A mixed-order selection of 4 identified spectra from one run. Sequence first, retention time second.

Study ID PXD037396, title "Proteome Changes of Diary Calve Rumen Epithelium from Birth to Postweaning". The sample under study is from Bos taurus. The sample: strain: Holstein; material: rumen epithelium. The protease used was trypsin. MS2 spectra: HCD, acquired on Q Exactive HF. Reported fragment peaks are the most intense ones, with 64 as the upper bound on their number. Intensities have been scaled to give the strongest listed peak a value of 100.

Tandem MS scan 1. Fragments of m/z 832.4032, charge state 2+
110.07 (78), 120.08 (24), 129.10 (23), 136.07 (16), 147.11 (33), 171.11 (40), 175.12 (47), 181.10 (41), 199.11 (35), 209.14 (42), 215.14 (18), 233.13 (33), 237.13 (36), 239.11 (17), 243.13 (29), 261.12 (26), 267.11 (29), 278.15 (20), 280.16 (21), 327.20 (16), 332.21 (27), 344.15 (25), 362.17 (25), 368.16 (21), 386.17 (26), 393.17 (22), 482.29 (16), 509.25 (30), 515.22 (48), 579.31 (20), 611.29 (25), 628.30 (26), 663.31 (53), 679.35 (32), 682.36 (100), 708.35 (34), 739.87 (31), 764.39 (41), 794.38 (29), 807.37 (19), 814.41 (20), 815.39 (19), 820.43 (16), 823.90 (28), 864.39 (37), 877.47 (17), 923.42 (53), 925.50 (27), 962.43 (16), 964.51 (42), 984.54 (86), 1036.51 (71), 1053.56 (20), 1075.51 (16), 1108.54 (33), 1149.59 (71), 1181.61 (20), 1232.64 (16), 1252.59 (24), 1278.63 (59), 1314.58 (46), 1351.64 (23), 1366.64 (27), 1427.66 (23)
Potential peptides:
* PTVNC(+57.02)QSLGQTSLMK - very high
Identified fragments: 147.11 [y1 +K] | 278.15 [y2 +M] | 579.31 [y5 +TSL] | 764.39 [y7 +GQ] | 877.47 [y8 +L] | 964.51 [y9 +S] | 1252.59 [y11 +C(+57.02)Q] | 1366.64 [y12 +N] | 199.11 [b2 +PT] | 129.10 [y1-H2O] | 261.12 [y2-NH3] | 181.10 [b2-H2O] | 280.16 [b3-H2O] | 171.11 [a2] | 823.90 [p-NH3²⁺]
Eluted at 38.0 min

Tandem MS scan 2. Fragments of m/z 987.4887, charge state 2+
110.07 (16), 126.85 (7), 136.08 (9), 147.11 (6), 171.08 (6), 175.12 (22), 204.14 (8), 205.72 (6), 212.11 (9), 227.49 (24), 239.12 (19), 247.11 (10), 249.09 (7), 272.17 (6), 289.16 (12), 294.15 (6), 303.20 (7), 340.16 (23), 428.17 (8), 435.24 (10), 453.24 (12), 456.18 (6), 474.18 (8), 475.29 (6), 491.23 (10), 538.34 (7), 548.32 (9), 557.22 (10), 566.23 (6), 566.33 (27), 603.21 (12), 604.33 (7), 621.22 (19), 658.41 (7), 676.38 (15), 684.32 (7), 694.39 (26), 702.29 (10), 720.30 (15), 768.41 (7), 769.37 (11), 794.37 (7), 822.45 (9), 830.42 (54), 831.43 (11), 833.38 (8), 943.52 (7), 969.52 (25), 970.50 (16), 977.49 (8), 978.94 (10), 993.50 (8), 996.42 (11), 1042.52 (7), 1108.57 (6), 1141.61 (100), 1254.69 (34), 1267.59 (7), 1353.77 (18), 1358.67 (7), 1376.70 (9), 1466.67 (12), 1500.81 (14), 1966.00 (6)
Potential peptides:
* N(+0.98)GDSVM(+15.99)VLPTIPEEEAKK - high
Identified fragments: 147.11 [y1 +K] | 475.29 [y4 +EAK] | 604.33 [y5 +E] | 830.42 [y7 +PE] | 943.52 [y8 +I] | 1141.61 [y10 +PT] | 1254.69 [y11 +L] | 1353.77 [y12 +V] | 1500.81 [y13 +M(+15.99)] | 474.18 [b5] | 621.22 [b6 +M(+15.99)] | 720.30 [b7 +V] | 833.38 [b8 +L] | 456.18 [b5-H2O] | 557.22 [b6-CH4SO] | 603.21 [b6-H2O] | 702.29 [b7-H2O] | 684.32 [int(PEEEAK)]
Eluted at 37.7 min

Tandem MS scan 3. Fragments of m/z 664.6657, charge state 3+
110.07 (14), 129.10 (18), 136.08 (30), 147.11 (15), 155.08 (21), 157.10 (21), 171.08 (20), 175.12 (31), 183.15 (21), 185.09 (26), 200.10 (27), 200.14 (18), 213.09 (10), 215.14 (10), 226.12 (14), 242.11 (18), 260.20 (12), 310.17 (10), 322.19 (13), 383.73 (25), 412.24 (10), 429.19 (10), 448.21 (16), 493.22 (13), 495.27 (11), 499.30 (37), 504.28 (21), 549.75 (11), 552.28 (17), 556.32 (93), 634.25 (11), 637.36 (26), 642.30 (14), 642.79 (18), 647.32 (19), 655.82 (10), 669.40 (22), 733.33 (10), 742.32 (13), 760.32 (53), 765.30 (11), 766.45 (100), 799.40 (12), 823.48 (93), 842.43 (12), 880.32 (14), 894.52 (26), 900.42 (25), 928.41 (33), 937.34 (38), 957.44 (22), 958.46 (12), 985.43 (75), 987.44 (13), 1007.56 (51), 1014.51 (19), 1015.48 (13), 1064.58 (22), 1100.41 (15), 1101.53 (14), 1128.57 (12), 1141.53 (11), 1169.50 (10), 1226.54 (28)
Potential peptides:
* SGDRGETGPAGP(+15.99)AGPIGPVGAR - high
Identified fragments: 175.12 [y1 +R] | 499.30 [y5] | 556.32 [y6 +G] | 669.40 [y7 +I] | 766.45 [y8 +P] | 383.73 [y8²⁺] | 823.48 [y9 +G] | 412.24 [y9²⁺] | 894.52 [y10 +A] | 1007.56 [y11 +P(+15.99)] | 504.28 [y11²⁺] | 1064.58 [y12 +G] | 760.32 [b8] | 429.19 [b9²⁺ +P] | 928.41 [b10 +A] | 985.43 [b11 +G] | 493.22 [b11²⁺] | 549.75 [b12²⁺ +P(+15.99)] | 1226.54 [b14 +AG] | 900.42 [a10] | 957.44 [a11] | 129.10 [int(VG-CO)] | 155.08 [int(GP)] | 157.10 [int(VG)] | 171.08 [int(GP(+15.99))] | 185.09 [int(P(+15.99)A)] | 226.12 [int(GPA)] | 242.11 [int(AGP(+15.99))]
Eluted at 19.3 min

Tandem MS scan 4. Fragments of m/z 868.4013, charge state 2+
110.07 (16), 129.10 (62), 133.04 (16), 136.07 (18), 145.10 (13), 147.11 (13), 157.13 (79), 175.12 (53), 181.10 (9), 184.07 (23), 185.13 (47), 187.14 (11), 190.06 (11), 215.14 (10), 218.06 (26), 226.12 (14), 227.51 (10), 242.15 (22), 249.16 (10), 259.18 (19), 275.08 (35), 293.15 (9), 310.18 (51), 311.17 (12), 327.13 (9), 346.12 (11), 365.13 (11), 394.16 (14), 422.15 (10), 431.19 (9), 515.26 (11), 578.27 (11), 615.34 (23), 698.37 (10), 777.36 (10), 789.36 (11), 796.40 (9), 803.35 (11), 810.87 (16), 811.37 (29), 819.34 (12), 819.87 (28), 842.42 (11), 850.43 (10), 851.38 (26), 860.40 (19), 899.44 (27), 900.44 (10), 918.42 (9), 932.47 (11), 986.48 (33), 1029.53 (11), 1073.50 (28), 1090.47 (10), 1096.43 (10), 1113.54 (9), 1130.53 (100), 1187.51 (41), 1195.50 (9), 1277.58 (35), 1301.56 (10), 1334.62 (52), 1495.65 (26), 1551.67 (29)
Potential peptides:
* AIGC(+57.02)GFGSSGGSSSTIKY - very high
Identified fragments: 310.18 [y2 +KY] | 698.37 [y6] | 842.42 [y8 +GS] | 899.44 [y9 +G] | 986.48 [y10 +S] | 1073.50 [y11 +S] | 1130.53 [y12 +G] | 1334.62 [y14 +GF] | 1551.67 [y16 +GC(+57.02)] | 185.13 [b2 +AI] | 242.15 [b3 +G] | 293.15 [y2-NH3] | 819.34 [b9-H2O] | 157.13 [a2] | 187.14 [int(TI-CO)] | 190.06 [int(GC(+57.02)-CO)] | 215.14 [int(TI)] | 218.06 [int(GC(+57.02))] | 275.08 [int(GC(+57.02)G)] | 365.13 [int(C(+57.02)GF)] | 422.15 [int(GC(+57.02)GF)] | 133.04 [imm. C(cam)] | 136.07 [imm. Y]
Eluted at 32.4 min